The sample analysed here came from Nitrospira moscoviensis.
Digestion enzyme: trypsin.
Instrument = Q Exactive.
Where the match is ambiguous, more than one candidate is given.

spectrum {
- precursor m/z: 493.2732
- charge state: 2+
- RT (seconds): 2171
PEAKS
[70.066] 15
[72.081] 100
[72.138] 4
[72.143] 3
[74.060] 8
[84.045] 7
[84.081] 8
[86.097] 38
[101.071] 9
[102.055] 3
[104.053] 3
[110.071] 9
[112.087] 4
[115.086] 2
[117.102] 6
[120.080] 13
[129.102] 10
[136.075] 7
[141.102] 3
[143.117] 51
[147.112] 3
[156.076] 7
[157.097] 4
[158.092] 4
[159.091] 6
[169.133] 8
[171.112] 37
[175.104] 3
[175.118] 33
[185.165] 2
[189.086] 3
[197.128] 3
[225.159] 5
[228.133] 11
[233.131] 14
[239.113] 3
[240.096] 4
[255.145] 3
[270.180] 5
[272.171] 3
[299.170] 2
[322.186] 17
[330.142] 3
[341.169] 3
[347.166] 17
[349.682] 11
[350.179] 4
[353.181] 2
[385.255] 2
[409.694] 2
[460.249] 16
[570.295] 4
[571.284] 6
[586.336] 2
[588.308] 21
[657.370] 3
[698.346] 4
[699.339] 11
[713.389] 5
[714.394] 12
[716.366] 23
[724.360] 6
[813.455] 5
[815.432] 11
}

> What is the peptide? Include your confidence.
GLVQQLGDR (almost certain)

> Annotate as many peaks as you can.
m/z 175.118: y1 +R
m/z 347.166: y3 +GD
m/z 460.249: y4 +L
m/z 588.308: y5 +Q
m/z 716.366: y6 +Q
m/z 815.432: y7 +V
m/z 171.112: b2 +GL
m/z 270.180: b3 +V
m/z 158.092: y1-NH3
m/z 330.142: y3-NH3
m/z 570.295: y5-H2O
m/z 571.284: y5-NH3
m/z 699.339: y6-NH3
m/z 349.682: y6-H2O 2+
m/z 143.117: a2
m/z 228.133: int(VQ)
m/z 299.170: int(QLG)
m/z 72.081: immonium V
m/z 84.045: immonium Q-NH3
m/z 86.097: immonium L/I
m/z 101.071: immonium Q
m/z 112.087: immonium R-NH3

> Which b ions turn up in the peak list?
b2 and b3.

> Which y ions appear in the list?
y1, y3, y4, y5, y6 and y7.